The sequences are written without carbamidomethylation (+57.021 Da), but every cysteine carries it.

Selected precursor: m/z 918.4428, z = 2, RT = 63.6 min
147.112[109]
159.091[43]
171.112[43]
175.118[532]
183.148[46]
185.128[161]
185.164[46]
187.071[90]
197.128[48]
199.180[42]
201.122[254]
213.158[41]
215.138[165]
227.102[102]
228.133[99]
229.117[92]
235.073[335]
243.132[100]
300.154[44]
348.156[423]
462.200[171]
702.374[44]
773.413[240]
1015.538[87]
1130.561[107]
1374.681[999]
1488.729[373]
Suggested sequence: M[Oxidation]SINPFDEIAVEEAVR
Conf.: 99%
Modifications: oxidation on M1 | Elemental formula: C79H126N20O28S | Calculated monoisotopic mass: 1834.8771 Da | Precursor error: -3.3 ppm | Intensity explained: 88% | Cleavages seen: 8 of 15 | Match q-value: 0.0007 | Measured neutral mass: 1834.871 Da
Fragment ions:
- y(12), 1374.681
- y(1), 175.118
- b(3), 348.156
- y(13), 1488.729
- b(2), 235.073
- int SI, 201.122
- y(7), 773.413
- b(4), 462.200
- int EI-28, 215.138
- int IA, 185.128
- y(10), 1130.561
- int EI, 243.132
- int IN, 228.133
- int VE, 229.117
- y(9), 1015.538
- int AVE, 300.154
- y(6), 702.374
- int AV, 171.112

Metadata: Sample conditions: organism: Homo sapiens; material: dental calculus (ancient). The protease used was trypsin. Data were collected on Q Exactive HF.